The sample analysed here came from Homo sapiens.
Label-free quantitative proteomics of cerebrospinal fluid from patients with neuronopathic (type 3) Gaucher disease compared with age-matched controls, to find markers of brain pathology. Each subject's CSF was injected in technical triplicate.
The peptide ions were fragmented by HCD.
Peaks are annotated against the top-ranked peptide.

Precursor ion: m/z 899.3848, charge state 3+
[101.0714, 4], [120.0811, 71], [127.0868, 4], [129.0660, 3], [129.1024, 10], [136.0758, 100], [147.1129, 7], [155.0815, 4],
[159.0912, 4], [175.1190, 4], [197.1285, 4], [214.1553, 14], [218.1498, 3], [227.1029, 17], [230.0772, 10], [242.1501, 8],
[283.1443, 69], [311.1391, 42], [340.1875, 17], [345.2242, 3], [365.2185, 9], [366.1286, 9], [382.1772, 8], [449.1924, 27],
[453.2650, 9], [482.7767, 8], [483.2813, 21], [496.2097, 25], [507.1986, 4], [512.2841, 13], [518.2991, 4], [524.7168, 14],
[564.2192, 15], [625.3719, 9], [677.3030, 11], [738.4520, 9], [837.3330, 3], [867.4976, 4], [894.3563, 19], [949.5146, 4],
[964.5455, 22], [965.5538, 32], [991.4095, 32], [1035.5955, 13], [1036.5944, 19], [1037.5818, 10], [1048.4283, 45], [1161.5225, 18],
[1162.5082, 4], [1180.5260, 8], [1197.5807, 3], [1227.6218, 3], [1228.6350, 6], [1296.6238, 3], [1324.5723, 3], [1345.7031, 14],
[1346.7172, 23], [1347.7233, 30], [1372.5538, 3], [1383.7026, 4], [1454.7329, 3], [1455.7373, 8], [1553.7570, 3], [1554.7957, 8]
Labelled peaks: 101.0714 (Q immonium) | 120.0811 (F immonium) | 127.0868 (int GP-CO) | 136.0758 (Y immonium) | 155.0815 (int GP) | 159.0912 (W immonium) | 175.1190 (y1) | 230.0772 (int DN) | 283.1443 (int FY-CO) | 311.1391 (int FY) | 366.1286 (b3) | 449.1924 (y3) | 496.2097 (y8^2) | 524.7168 (y9^2) | 564.2192 (y4) | 677.3030 (y5) | 837.3330 (y6) | 894.3563 (y7) | 991.4095 (y8) | 1048.4283 (y9) | 1161.5225 (y10) | 1324.5723 (y11)
Proposed sequence: YSDMQWAIDNFYLGPGC[Carbamidomethyl]LDNC[Carbamidomethyl]R via the M+1 peak
Confidence: 90%
Mods: carbamidomethylation on C17 and carbamidomethylation on C21
Calculated mass: 2694.1301 Da
Intensity explained: 57%
Bond coverage: 11 of 21
Protein match: Reelin (RELN, P78509)
Residues: 2840-2861
Protein's organism: Homo sapiens
Precursor neutral mass: 2695.133 Da (M+1 peak)